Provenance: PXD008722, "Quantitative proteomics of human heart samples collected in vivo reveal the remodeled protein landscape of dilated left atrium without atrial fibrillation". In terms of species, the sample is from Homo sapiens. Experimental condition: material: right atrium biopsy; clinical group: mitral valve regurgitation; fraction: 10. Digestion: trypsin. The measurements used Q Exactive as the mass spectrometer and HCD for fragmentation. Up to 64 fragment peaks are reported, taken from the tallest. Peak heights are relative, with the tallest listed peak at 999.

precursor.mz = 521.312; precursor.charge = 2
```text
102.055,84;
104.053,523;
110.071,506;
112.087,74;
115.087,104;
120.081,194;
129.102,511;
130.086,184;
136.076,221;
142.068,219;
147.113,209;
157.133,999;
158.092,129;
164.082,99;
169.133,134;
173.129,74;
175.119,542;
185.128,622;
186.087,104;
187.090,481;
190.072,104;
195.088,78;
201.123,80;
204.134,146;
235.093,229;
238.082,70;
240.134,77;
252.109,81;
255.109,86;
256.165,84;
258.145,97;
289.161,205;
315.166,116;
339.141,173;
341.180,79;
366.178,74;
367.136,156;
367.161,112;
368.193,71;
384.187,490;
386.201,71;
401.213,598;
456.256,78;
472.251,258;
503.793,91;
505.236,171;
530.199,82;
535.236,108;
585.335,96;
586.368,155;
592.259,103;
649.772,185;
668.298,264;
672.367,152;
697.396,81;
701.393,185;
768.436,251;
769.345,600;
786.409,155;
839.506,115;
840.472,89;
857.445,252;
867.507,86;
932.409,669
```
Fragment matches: 112.087 (imm(R-NH3)); 157.133 (a2); 158.092 (y1-NH3); 175.119 (y1); 185.128 (b2); 456.256 (b4); 586.368 (y6); 697.396 (b7); 701.393 (y7); 768.436 (b8); 839.506 (a9); 840.472 (y8-NH3); 867.507 (b9)
Plausible peptides:
- ALRDAGLAVR, high, 99%
Share of listed intensity explained: 25% | Cleavages seen: 6 of 9 | From protein: Bifunctional purine biosynthesis protein ATIC (ATIC, P31939) | Protein positions: 40-49 | Protein's organism: Homo sapiens